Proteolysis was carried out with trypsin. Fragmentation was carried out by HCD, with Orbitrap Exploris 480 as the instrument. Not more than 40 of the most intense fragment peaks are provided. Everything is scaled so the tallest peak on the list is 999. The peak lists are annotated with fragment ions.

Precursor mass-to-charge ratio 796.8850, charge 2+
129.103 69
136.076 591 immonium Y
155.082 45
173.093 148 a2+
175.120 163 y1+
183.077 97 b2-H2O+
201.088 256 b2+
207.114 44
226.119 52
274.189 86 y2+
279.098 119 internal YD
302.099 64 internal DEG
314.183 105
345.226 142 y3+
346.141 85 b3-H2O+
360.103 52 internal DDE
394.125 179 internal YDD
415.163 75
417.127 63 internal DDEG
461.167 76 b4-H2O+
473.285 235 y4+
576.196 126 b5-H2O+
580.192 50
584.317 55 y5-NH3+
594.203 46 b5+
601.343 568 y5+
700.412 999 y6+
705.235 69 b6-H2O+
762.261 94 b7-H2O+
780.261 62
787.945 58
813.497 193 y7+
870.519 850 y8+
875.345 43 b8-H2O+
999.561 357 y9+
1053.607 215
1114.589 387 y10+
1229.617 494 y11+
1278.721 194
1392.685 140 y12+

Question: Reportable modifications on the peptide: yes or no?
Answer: No, there is none to report.

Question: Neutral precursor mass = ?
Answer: 1591.755 Da, calculated as (m/z − 1.00728) × 2.

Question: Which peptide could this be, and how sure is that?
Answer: {"EAYDDEGIVQQAVR": 0.99}

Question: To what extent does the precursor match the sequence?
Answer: The theoretical m/z is 796.8812, which gives an error of +4.8 ppm.

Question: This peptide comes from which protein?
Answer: Delta-aminolevulinic acid dehydratase (SAMN02745219_03070, A0A1M6L797, Desulfofundulus thermosubterraneus), residues 91 to 104.